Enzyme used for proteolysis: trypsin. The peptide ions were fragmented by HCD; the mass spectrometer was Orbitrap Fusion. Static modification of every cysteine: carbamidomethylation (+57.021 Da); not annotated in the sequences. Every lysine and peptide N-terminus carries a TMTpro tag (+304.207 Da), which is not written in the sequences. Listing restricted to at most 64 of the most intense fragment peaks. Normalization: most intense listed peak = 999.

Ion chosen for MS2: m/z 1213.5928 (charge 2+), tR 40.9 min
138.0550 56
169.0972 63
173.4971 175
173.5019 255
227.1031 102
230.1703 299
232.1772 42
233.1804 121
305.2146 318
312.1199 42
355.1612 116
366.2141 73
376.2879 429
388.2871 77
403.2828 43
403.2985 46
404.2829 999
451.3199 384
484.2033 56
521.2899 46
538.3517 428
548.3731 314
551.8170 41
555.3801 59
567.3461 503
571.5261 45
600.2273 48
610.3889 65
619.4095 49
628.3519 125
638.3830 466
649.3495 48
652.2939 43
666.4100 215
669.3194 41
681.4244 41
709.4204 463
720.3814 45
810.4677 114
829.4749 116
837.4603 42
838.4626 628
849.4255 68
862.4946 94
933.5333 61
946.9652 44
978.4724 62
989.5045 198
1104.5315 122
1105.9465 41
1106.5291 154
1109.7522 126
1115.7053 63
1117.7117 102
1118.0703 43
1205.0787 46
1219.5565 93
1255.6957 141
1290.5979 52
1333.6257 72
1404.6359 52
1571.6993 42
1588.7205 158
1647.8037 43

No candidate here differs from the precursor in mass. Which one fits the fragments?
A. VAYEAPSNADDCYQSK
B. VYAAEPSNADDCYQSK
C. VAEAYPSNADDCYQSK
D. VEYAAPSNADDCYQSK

B; VYAAEPSNADDCYQSK.

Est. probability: 99%
Peak annotations: 451.32 (y1); 538.35 (y2); 666.41 (y3); 829.47 (y4); 989.50 (y5); 1104.53 (y6); 1219.56 (y7); 1290.60 (y8); 1404.64 (y9); 1588.72 (y11); 404.28 (b1); 567.35 (b2); 638.38 (b3); 709.42 (b4); 838.46 (b5); 1571.70 (y11-NH3); 376.29 (a1); 610.39 (a3); 681.42 (a4); 810.47 (a5); 1205.08 (parent-NH3 2+); 227.10 (EP internal); 600.23 (PSNADD internal); 305.21 (cleaved tag)